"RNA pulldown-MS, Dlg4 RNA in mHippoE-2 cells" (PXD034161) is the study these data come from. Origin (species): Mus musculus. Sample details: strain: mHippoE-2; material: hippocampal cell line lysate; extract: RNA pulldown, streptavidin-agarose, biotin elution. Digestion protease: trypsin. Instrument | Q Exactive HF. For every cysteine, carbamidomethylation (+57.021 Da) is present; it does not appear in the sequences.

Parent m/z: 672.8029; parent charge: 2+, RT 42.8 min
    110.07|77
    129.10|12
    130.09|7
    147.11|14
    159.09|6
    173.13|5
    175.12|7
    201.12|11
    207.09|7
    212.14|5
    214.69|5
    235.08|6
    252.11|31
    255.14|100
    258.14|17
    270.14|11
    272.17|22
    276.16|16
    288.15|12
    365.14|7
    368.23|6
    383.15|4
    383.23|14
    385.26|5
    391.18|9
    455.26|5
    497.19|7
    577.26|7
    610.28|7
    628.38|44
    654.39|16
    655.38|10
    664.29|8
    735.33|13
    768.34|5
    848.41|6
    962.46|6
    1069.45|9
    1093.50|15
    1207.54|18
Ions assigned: 110.07 [immonium H], 129.10 [y1-H2O], 130.09 [y1-NH3], 147.11 [y1], 159.09 [immonium W], 235.08 [b2-NH3], 252.11 [b2], 258.14 [y2-H2O], 276.16 [y2], 365.14 [b3-H2O], 383.15 [b3], 391.18 [y3], 497.19 [b4], 577.26 [y4], 610.28 [b5], 664.29 [parent-NH3++], 735.33 [y6], 768.34 [b7], 848.41 [y7], 962.46 [y8], 1069.45 [b9], 1093.50 [y9], 1207.54 [y10]
ID: HNMNIGTWDEK - 99%
Modifications: none | Formula: C57H85N17O19S | Monoisotopic mass: 1343.5928 Da | Cleavages seen: 9 of 10 | Source protein: YTH domain-containing family protein 3 (Ythdf3, Q8BYK6) | Residues: 272-282 | Organism: Mus musculus